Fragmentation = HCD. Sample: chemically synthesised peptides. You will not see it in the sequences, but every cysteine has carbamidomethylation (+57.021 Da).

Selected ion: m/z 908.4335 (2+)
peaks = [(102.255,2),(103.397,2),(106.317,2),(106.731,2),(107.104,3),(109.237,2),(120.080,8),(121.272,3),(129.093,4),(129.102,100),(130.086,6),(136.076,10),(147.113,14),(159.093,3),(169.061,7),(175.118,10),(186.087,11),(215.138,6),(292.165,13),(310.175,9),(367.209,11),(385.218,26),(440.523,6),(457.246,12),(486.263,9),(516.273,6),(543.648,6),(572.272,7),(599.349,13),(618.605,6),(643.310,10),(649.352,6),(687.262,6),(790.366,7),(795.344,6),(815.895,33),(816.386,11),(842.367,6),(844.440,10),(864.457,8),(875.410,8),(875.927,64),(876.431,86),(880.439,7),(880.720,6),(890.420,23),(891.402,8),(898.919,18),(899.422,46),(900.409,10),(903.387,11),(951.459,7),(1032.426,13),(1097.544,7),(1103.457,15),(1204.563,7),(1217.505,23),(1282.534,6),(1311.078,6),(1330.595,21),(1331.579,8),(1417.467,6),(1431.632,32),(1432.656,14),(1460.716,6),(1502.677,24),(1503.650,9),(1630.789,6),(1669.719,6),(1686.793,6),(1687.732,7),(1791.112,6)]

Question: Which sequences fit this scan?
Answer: GQKATLNAEEMADFYK (confidence 0.99)

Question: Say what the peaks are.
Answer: {"imm F": 120.080, "y1-H2O": 129.102, "y1-NH3": 130.086, "imm Y": 136.076, "y1": 147.113, "b2-NH3": 169.061, "b2": 186.087, "y2-H2O": 292.165, "y2": 310.175, "b4-H2O": 367.209, "b4": 385.218, "y3": 457.246, "b5": 486.263, "y4": 572.272, "b6": 599.349, "y5": 643.310, "y14^2": 815.895, "precursor-H2O^2": 899.422, "y7": 903.387, "y8": 1032.426, "y9": 1103.457, "y10": 1217.505, "y11": 1330.595, "y12": 1431.632, "y13": 1502.677, "y14": 1630.789}

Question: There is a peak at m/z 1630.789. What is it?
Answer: m/z 1630.789 is y14: the last 14 residues (KATLNAEEMADFYK), charge 1+.

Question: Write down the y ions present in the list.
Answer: y1, y2, y3, y4, y5, y7, y8, y9, y10, y11, y12, y13 and y14.

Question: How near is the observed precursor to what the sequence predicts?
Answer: The calculated m/z comes out at 908.4327, for an error of +0.9 ppm.

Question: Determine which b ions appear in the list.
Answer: b2, b4, b5 and b6.